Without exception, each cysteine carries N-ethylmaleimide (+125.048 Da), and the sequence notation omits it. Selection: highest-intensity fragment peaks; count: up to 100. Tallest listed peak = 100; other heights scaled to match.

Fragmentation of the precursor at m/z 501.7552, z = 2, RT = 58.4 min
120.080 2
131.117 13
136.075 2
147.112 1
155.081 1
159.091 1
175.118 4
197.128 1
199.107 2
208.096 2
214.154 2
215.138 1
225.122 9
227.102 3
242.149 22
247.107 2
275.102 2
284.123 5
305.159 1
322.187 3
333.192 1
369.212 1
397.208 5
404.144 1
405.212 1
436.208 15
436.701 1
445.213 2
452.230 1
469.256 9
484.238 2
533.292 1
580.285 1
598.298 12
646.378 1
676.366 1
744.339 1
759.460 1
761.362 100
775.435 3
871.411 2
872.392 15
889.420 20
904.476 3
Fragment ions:
175.12 y1
322.19 y2
469.26 y3
598.30 y4
761.36 y5
889.42 y6
445.21 y6(2+)
242.15 b2
405.21 b3
305.16 y2-NH3
452.23 y3-NH3
580.29 y4-H2O
744.34 y5-NH3
871.41 y6-H2O
872.39 y6-NH3
436.21 y6-H2O(2+)
436.70 y6-NH3(2+)
225.12 b2-NH3
214.15 a2
120.08 imm. F
136.08 imm. Y
Proposed peptide: IQYEFFR (firm, 99%)
Molecular formula: C49H67N11O12
Monoisotopic mass: 1001.4971 Da
Explained intensity: 80%
Order taken from the database: none

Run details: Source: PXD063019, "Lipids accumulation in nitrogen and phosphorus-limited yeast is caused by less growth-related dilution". The study's record names Yarrowia lipolytica and Rhodotorula toruloides. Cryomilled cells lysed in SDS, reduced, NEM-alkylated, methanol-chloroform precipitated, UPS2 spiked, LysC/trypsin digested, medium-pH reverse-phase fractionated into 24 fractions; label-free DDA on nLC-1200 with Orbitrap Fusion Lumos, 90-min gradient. Sample conditions: strain: IFO0880; material: cells; method: label-free data-dependent acquisition, Orbitrap Fusion Lumos. Proteins were digested with trypsin. Method used for fragmentation: HCD.